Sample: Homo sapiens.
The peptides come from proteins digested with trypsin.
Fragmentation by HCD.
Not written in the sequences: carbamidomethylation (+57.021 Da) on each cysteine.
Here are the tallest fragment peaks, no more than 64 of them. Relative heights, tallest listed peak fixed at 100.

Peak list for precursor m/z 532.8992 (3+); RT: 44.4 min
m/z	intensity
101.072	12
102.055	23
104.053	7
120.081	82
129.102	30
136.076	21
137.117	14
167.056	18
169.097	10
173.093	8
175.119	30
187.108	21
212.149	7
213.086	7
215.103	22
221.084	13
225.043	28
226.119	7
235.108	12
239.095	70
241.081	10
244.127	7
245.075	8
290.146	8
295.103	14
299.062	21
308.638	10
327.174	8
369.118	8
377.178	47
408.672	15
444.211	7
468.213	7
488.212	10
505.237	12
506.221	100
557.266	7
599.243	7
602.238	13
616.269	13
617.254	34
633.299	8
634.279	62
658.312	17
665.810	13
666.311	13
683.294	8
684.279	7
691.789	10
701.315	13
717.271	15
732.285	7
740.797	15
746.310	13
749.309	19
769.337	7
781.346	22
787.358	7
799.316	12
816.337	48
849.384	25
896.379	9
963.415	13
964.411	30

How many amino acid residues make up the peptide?
Number of residues: 13.

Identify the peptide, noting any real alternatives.
VDKDNEDFQESN[+0.9840]R, probability 0.99

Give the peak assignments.
101.072 imm Q | 102.055 imm E | 120.081 imm F | 175.119 y1 | 187.108 a2 | 215.103 b2 | 244.127 int(DK) | 245.075 int(ED) | 290.146 y2 | 308.638 y5-H2O++ | 377.178 y3 | 408.672 b7++ | 488.212 y4-H2O | 506.221 y4 | 602.238 b10-NH3++ | 616.269 y5-H2O | 617.254 y5-NH3 | 634.279 y5 | 683.294 b6-H2O | 684.279 b6-NH3 | 691.789 y11++ | 701.315 b6 | 740.797 y12-NH3++ | 749.309 y12++ | 781.346 y6 | 799.316 b7-NH3 | 816.337 b7 | 896.379 y7 | 963.415 b8

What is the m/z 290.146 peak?
The ion y2 accounts for m/z 290.146: the last 2 residues (NR), charge 1+.

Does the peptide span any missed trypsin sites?
The missed-cleavage count is 1, with no cut after K3.

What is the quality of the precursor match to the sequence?
Taking 532.8973 as the calculated m/z, the error equals +3.6 ppm.

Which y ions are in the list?
y1, y2, y3, y4, y5, y6, y7, y11 and y12.